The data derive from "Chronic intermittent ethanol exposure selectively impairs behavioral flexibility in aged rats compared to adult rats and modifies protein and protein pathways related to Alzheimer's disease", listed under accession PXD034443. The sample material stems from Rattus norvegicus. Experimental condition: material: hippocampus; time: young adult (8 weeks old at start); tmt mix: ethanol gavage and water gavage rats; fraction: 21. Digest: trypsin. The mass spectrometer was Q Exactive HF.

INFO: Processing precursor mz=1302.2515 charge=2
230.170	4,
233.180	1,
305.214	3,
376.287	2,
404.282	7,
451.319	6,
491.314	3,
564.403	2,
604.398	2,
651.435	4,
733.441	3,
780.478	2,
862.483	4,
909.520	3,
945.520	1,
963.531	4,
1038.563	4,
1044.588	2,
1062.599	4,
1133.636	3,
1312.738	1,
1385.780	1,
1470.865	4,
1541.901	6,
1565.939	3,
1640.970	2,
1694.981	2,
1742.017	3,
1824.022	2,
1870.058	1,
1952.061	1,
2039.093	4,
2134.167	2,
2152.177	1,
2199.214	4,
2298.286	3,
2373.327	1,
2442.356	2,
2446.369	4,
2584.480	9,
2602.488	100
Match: (+304.21)-VSIEETVAK(+304.21)EEESLK(+304.21)
Posterior probability: 99%
Modified residues: a TMTpro tag on the N-terminus, a TMTpro tag on K9 and a TMTpro tag on K15
Molecular formula: C96[13C]21H198N20[15N]6O38
Mass error: -0.1 ppm
Share of listed intensity explained: 36%
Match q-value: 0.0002
Protein: Microtubule-associated protein 2 (Map2, P15146)
Protein positions: 448-462
Annotated peaks: 305.21: cleaved tag, 376.29: a1, 404.28: b1, 451.32: y1, 491.31: b2, 564.40: y2, 604.40: b3, 651.44: y3, 733.44: b4, 780.48: y4, 862.48: b5, 909.52: y5, 945.52: b6-H2O, 963.53: b6, 1038.56: y6, 1044.59: b7-H2O, 1062.60: b7, 1133.64: b8, 1470.87: y7, 1541.90: y8, 1565.94: b9, 1640.97: y9, 1694.98: b10, 1742.02: y10, 1824.02: b11